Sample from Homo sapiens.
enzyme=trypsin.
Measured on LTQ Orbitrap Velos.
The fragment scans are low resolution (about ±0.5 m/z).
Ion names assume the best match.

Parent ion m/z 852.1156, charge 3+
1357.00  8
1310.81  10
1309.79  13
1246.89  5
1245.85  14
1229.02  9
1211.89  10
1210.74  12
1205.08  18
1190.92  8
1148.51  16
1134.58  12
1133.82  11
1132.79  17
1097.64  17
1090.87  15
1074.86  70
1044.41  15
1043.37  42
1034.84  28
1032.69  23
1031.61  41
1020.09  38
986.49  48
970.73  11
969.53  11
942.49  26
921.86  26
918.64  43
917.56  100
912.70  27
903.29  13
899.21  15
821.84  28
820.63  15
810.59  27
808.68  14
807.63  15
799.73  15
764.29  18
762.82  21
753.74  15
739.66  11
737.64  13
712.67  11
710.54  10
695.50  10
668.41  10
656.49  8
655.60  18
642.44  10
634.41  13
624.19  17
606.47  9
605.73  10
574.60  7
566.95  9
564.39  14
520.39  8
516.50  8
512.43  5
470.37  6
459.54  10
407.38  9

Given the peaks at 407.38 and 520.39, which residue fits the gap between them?
Gap: 113.01 | Match: leucine or isoleucine (L/I) | Residue mass: 113.08

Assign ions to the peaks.
mz,ion
407.38,y3
459.54,y7++
470.37,b5
516.50,y8++
520.39,y4
566.95,y9++
634.41,y5
642.44,b7
655.60,b15++
695.50,b8-H2O
753.74,b17-H2O++
762.82,b17++
810.59,b18-H2O++
820.63,y6
912.70,b11 or y17-H2O++
917.56,y7
918.64,y7 M+1
921.86,y17++
969.53,b12
1031.61,y8
1032.69,y8 M+1
1043.37,y20++
1074.86,b22++
1097.64,b13
1132.79,y9
1133.82,y9 M+1
1148.51,b23++
1205.08,b24++
1210.74,b14
1211.89,b14 M+1
1245.85,y10
1246.89,y10 M+1
1309.79,b15
1310.81,b15 M+1

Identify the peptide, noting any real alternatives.
#1 GGLELGDAGAAGQLVLTNPWNIM(ox)IK: 99%

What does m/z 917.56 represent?
The signal at m/z 917.56 is annotated y7: the last 7 residues (PWNIMIK), charge 1+.